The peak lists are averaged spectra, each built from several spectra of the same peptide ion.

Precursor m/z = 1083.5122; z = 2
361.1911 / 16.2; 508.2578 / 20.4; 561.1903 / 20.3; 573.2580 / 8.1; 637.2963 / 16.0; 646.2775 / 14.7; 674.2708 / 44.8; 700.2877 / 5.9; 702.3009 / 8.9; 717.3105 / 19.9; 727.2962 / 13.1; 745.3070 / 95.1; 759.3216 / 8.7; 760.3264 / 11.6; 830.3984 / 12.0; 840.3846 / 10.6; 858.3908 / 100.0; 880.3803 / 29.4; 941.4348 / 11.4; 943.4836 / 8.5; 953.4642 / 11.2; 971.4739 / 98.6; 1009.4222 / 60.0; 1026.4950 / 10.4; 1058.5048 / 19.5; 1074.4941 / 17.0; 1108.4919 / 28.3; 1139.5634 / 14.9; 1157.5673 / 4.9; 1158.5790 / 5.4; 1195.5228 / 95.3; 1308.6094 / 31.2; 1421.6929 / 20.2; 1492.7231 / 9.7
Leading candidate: GVEC[Carbamidomethyl]DLALLSVENEEFWR, confident
Formula: C95H144N24O32S
Share of listed intensity explained: 93%
Backbone bonds with an ion: 11 of 17
Stretches of unproven order: G1-D5, N13-E14, W17-R18
Peak labels: {"361.1911": "y2", "508.2578": "y3", "561.1903": "b5", "637.2963": "y4", "646.2775": "a6", "674.2708": "b6", "717.3105": "a7", "727.2962": "b7-H2O", "745.3070": "b7", "830.3984": "a8", "840.3846": "b8-H2O", "858.3908": "b8", "880.3803": "y6", "943.4836": "a9", "953.4642": "b9-H2O", "971.4739": "b9", "1009.4222": "y7", "1058.5048": "b10", "1074.4941": "precursor-H2O(2+)", "1108.4919": "y8", "1139.5634": "b11-H2O", "1157.5673": "b11", "1158.5790": "b11 M+1", "1195.5228": "y9", "1308.6094": "y10", "1421.6929": "y11", "1492.7231": "y12"}

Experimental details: The sample was obtained from Zea mays. Fragmentation was carried out by CID.